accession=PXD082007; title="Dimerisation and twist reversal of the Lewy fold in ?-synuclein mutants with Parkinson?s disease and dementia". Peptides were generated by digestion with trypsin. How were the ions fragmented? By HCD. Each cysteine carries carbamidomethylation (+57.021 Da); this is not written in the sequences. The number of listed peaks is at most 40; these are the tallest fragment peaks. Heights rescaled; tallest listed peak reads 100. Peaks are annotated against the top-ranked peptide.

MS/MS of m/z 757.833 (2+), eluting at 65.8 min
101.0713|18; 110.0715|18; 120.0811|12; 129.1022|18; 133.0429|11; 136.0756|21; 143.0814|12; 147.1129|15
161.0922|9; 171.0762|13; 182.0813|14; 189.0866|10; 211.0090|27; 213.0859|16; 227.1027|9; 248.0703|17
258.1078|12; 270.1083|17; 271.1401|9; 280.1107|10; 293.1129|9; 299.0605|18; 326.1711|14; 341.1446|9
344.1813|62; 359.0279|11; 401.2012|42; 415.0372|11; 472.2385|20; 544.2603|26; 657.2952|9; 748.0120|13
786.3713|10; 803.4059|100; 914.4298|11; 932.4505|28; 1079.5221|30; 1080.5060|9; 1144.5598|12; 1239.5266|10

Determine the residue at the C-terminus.
K, lysine.

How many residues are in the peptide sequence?
The peptide is 13 residues long.

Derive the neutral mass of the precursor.
Neutral mass = 2 × (m/z − 1.00728) = 1513.651 Da.

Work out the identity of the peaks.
{"147.1129": "y1", "803.4059": "y7", "932.4505": "y8", "1079.5221": "y9", "189.0866": "b2", "129.1022": "y1-18", "914.4298": "y8-18", "171.0762": "b2-18", "258.1078": "b3-18", "161.0922": "a2", "341.1446": "int. EPN", "101.0713": "imm. Q", "120.0811": "imm. F", "133.0429": "imm. C(cam)"}

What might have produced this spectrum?
  TSSCFEPNSQMVK, firm, 99%

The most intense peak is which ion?
That's y7 at m/z 803.4059, in other words the last 7 residues (PNSQMVK), charge 1+.

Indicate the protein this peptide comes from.
Tubulin alpha-8 chain (TUBA8, Q9NY65), residues 292 to 304.

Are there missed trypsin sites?
Zero.

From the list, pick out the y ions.
y1, y7, y8 and y9.